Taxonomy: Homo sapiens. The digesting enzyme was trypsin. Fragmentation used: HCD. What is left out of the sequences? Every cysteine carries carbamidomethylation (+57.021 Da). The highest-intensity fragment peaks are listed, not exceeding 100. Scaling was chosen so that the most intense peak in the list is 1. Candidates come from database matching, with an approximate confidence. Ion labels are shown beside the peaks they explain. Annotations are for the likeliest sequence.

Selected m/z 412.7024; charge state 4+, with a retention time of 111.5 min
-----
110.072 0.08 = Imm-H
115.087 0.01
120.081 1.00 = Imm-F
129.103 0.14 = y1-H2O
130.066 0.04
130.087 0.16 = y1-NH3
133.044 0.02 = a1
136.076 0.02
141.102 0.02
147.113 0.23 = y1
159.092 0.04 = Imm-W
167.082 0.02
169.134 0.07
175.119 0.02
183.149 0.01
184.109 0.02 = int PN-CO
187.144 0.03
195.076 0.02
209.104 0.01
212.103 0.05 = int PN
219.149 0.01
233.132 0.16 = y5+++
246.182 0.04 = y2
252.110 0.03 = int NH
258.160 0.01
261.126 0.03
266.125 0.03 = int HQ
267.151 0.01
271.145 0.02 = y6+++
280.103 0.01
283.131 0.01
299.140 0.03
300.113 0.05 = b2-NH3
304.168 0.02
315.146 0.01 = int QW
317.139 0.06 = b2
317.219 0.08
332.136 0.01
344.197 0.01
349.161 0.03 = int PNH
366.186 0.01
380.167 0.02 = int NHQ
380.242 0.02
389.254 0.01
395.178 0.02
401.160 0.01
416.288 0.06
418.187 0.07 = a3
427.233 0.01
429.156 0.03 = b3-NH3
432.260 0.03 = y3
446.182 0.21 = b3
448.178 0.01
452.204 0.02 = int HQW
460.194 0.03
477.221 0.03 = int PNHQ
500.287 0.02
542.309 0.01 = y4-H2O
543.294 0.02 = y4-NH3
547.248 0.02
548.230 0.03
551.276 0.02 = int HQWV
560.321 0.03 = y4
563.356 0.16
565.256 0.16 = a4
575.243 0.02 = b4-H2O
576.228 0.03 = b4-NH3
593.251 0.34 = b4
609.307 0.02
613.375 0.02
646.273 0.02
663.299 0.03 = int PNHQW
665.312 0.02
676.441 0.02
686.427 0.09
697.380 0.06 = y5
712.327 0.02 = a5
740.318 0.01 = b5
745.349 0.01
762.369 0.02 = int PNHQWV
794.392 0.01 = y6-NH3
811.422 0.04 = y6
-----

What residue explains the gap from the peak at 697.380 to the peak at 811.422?
The distance between the peaks is 114.042, which fits the residue mass of asparagine (N), 114.043.

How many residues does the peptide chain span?
Number of residues: 12.

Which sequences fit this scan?
CREFFPNHQWVK (secure, 99%)

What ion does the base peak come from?
For m/z 120.081, the assignment is Imm-F: the immonium ion of phenylalanine.

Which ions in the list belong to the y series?
y1, y2, y3, y4, y5 and y6.

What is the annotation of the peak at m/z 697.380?
m/z 697.380: y5, the last 5 residues (HQWVK), charge 1+.

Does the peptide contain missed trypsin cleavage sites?
missed=1; after R2.